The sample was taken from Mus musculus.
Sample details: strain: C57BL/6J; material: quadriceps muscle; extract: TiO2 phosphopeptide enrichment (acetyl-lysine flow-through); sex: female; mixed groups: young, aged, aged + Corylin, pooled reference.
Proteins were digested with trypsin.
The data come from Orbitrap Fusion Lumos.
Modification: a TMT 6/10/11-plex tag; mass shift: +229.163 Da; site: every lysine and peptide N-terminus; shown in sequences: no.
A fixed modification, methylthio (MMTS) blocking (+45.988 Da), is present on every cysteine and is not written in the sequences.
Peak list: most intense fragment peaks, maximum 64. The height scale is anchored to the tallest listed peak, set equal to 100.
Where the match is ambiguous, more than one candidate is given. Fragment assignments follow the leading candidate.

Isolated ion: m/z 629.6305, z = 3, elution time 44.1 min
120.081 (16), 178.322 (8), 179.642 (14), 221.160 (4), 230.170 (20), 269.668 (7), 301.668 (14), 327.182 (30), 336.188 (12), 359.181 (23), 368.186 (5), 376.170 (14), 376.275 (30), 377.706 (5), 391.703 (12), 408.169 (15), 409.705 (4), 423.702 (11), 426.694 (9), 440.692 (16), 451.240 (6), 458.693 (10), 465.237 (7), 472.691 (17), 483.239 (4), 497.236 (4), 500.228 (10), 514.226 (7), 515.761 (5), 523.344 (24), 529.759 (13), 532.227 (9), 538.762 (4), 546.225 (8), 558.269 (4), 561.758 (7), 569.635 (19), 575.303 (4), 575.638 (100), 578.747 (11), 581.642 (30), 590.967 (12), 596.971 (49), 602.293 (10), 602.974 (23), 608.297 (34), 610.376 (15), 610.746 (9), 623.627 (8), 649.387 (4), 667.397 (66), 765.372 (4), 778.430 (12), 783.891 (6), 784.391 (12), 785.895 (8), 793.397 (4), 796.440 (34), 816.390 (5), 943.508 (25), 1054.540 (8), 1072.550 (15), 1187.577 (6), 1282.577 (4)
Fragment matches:
imm F	120.081
intact tag	230.170
b(3)-H3PO4++	301.668
b(4)-H3PO4++	359.181
y(1)	376.275
b(4)++	408.169
b(5)-H3PO4++	423.702
b(5)++	472.691
b(6)-H3PO4++	497.236
y(2)	523.344
b(6)++	546.225
b(7)-H3PO4++	561.758
parent-H3PO4+++	596.971
parent-CH4SO+++	608.297
y(3)	610.376
b(7)++	610.746
parent-H2O+++	623.627
y(4)-H2O	649.387
y(4)	667.397
y(5)-H2O	778.430
y(5)	796.440
y(6)	943.508
y(7)-H2O	1054.540
y(7)	1072.550
y(8)	1187.577
Candidates, best first: {"RM(+15.99)S(+79.97)DEFEGSFK": "99%"}
Mods: oxidation on M2 and phosphorylation on S3
Chemical formula: C73[13C]8H126N17[15N]2O28PS
Error: +0.5 ppm
Explained intensity: 50%
Backbone bonds with an ion: 8 of 10
Residues the ladder does not order: R1-S3